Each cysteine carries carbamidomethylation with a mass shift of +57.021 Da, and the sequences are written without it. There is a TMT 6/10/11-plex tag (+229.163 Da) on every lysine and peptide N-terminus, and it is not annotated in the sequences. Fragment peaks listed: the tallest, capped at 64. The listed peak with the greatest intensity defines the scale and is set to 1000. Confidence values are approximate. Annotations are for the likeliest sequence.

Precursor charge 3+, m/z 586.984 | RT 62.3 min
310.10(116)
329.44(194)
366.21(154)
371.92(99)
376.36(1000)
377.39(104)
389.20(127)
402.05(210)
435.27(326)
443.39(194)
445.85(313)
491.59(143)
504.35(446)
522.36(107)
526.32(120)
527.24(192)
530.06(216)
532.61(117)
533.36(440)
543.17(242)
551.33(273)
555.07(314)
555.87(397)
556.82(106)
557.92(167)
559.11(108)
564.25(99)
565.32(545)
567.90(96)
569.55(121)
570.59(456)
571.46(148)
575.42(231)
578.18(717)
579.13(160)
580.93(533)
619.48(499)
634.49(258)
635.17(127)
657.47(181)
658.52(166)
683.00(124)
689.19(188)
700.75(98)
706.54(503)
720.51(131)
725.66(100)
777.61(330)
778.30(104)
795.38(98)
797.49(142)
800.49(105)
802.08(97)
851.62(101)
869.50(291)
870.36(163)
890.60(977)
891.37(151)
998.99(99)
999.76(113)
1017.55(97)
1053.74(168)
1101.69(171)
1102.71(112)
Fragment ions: 376.36 y1, 504.35 y2, 619.48 y3, 706.54 y4, 869.50 y5, 435.27 y5 2+, 720.51 b4, 777.61 b5, 389.20 b5 2+, 890.60 b6, 445.85 b6 2+, 1053.74 b7, 575.42 b3-NH3 or y8-H2O 2+, 377.39 y1 iso1, 870.36 y5 iso1
Candidates:
1. NTFQGIYSDQK (prob. 0.99)
Mods: only the fixed ones; Calculated monoisotopic mass: 1757.9354 Da; Share of listed intensity explained: 37%; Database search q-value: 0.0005; From protein: Ubiquitin carboxyl-terminal hydrolase 24 (Usp24, B1AY13); Measured neutral mass: 1757.930 Da; Stretches of unproven order: N1-Q4

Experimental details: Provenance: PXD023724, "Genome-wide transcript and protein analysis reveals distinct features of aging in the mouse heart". Taxonomy: Mus musculus. Recorded for this sample: strain: Diversity Outbred; material: heart; mixed in run: 10 mice of ages 6, 12 and 18 months, both sexes. enzyme=trypsin. Instrument: Orbitrap Fusion (fragmentation by CID). MS2 resolution: low (0.5 m/z tolerance).